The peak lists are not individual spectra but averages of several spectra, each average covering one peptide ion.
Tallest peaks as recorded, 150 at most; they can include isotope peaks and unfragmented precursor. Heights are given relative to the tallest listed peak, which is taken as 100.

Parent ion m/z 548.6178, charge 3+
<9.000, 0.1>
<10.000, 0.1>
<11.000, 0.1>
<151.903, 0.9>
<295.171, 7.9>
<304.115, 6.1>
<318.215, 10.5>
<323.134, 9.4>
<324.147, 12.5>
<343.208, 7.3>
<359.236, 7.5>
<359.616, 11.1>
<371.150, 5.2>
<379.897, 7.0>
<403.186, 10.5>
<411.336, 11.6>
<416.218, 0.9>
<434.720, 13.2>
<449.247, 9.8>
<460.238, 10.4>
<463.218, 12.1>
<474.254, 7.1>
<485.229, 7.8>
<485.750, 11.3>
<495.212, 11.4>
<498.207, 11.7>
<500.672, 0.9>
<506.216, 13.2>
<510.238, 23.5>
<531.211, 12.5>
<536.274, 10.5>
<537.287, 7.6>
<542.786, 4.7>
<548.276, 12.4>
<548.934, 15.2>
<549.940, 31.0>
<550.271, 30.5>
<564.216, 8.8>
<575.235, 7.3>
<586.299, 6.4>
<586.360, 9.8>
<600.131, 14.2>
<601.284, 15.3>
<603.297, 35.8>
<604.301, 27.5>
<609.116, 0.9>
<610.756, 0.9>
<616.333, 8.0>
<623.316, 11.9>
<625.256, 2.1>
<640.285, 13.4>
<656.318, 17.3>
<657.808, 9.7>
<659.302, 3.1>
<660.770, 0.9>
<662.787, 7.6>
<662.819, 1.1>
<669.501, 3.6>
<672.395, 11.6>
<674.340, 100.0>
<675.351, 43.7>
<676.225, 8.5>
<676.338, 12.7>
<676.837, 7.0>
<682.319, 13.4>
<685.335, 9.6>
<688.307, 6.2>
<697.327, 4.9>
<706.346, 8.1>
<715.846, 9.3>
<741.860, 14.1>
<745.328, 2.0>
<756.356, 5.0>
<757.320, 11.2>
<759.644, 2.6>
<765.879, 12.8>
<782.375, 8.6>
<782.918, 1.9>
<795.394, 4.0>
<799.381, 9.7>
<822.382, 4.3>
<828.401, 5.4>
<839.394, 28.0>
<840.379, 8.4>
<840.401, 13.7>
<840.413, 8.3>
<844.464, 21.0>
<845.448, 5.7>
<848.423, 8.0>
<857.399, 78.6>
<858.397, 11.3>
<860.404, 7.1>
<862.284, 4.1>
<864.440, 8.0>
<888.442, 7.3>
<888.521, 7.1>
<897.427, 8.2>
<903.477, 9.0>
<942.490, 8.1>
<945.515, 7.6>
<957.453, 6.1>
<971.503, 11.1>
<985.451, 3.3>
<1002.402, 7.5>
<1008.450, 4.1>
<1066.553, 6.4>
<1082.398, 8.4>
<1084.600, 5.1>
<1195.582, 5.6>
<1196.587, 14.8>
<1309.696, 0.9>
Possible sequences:
  LTPHSYTGLAEDLAR, 0.99
Chemical formula: C72H114N20O24 | Calculated mass: 1642.8315 Da | Share of listed intensity explained: 40% | Backbone bonds with an ion: 10 of 14
Assignments:
y3: 359.236
b4: 449.247
y4: 474.254
b9(2+): 485.750
b5: 536.274
b5 13C: 537.287
y5-NH3: 586.299
y5: 603.297
y5 13C: 604.301
y6-H2O: 656.318
y12-H2O(2+): 657.808
y6: 674.340
y6 13C: 675.351
y13-H2O(2+): 706.346
y14(2+): 765.879
b7-H2O: 782.375
b8-H2O: 839.394
b8-H2O 13C: 840.401
y8: 844.464
b8: 857.399
b8 13C: 858.397
y9: 945.515
y11: 1195.582

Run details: The sample comes from Zea mays. The fragments were produced by CID.